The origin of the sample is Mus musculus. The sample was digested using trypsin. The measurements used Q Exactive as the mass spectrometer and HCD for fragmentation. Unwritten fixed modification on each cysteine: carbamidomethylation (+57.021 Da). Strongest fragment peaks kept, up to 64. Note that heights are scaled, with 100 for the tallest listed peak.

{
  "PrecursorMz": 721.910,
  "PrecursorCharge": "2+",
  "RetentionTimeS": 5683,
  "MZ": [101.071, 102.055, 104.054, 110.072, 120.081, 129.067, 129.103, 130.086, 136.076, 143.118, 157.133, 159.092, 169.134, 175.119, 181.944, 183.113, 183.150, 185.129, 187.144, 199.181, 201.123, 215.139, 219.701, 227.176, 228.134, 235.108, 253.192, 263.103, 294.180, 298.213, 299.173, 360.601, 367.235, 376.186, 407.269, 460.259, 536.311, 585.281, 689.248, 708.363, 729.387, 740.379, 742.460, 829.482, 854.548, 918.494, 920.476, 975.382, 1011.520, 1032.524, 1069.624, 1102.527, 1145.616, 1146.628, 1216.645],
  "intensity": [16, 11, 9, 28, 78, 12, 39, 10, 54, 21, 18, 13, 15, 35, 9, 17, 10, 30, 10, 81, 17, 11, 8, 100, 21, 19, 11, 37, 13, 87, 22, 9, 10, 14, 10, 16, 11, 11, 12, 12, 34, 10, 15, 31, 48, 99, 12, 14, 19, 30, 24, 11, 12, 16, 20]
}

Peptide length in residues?
It has 13 residues.

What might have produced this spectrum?
  LLALNPDAVELFK (confidence 90%)

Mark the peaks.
[(102.055, "imm E"), (120.081, "imm F"), (129.103, "y1-H2O"), (130.086, "y1-NH3"), (157.133, "int LA-CO"), (185.129, "int LA"), (199.181, "a2"), (227.176, "b2"), (228.134, "int LN"), (294.180, "y2"), (298.213, "b3"), (299.173, "int ALN"), (407.269, "y3"), (536.311, "y4"), (918.494, "y8"), (1032.524, "y9"), (1145.616, "y10"), (1146.628, "y10 13C"), (1216.645, "y11")]

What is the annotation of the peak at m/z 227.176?
mz=227.176; ion=b2; description=the first 2 residues (LL), charge 1+